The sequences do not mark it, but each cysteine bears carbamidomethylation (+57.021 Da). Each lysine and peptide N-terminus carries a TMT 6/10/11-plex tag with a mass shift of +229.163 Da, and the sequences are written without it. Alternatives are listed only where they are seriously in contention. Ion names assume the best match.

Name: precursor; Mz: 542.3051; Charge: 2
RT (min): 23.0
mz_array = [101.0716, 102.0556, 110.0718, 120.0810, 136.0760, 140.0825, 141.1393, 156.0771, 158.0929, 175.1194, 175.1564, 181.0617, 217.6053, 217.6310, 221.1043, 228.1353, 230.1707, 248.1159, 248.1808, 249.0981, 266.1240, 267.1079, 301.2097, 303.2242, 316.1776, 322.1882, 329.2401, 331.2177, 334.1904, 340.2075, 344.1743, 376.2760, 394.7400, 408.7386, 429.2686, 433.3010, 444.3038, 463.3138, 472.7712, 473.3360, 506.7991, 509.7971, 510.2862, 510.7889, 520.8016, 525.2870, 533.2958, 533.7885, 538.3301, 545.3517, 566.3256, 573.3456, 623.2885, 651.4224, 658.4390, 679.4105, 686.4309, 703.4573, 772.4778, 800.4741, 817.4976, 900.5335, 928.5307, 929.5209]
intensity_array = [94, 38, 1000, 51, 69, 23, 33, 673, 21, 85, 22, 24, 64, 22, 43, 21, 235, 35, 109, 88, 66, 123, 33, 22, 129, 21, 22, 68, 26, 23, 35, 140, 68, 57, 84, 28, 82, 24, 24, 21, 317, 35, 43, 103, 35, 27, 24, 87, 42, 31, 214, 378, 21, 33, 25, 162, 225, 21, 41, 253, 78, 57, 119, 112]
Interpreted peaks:
ion	m/z
imm(Q)	101.0716
imm(E)	102.0556
imm(H)	110.0718
y1	156.0771
int. LN	228.1353
tag ion	230.1707
y2-H2O	266.1240
y2-NH3	267.1079
a1	303.2242
b1	331.2177
b2	444.3038
p-H2O++	533.2958
p-NH3++	533.7885
a3	545.3517
b3	573.3456
a4	658.4390
b4	686.4309
a5	772.4778
b5	800.4741
a6	900.5335
b6	928.5307
Interpretation: TLELNQH
Probability: 0.95
Calculated mass: 1082.5923 Da
Precursor mass error: +3.1 ppm
Explained intensity: 58%
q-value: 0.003
Protein match: Acetyl-CoA carboxylase 1 (Acaca, P11497)
Position in protein: 10-16
Measured neutral mass: 1082.596 Da
Residues whose order the peaks leave open: none

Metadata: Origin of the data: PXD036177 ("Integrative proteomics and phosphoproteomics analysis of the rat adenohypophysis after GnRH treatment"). The sample under study is from Rattus norvegicus. Experimental condition: material: adenohypophysis; multiplexed conditions: negative control and GnRH (gonadorelin) treated. The peptides come from proteins digested with trypsin. Mass spectrometer Q Exactive HF, fragmentation HCD.